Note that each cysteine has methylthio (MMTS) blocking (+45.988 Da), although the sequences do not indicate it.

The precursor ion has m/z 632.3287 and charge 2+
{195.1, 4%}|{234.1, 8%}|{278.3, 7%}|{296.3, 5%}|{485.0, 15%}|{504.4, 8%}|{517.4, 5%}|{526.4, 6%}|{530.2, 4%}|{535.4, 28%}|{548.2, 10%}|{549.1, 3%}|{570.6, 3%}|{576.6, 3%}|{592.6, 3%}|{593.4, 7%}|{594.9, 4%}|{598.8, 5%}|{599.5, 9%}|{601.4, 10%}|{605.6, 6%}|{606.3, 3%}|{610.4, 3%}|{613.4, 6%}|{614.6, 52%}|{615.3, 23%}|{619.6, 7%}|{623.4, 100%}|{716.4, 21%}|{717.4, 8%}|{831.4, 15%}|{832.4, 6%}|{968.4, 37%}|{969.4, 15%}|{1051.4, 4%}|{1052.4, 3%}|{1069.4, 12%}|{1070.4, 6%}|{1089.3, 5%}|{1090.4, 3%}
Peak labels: 517.4 = y4; 716.4 = y6; 831.4 = y7; 968.4 = y8; 485.0 = y8^2; 1069.4 = y9; 535.4 = y9^2; 195.1 = b2; 548.2 = b5; 1089.3 = b10; 1051.4 = y9-H2O; 530.2 = b5-H2O; 623.4 = precursor-H2O^2; 549.1 = b5 iso1; 717.4 = y6 iso1; 832.4 = y7 iso1; 969.4 = y8 iso1; 1070.4 = y9 iso1; 1090.4 = b10 iso1
Ranked matches:
  GHTHDAQTIKR (confident)
Theoretical neutral mass: 1262.6480 Da; Precursor error: -4.1 ppm; Share of listed intensity explained: 63%; Organism: Bemisia tabaci; Order taken from the database: G1-H2, A6-Q7, T8-K10

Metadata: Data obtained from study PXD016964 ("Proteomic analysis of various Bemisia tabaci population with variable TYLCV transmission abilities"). Species: Bemisia tabaci. The enzyme used for digestion was trypsin. Spectra were acquired on LTQ Orbitrap Velos. The fragment scans are low resolution (about ±0.5 m/z).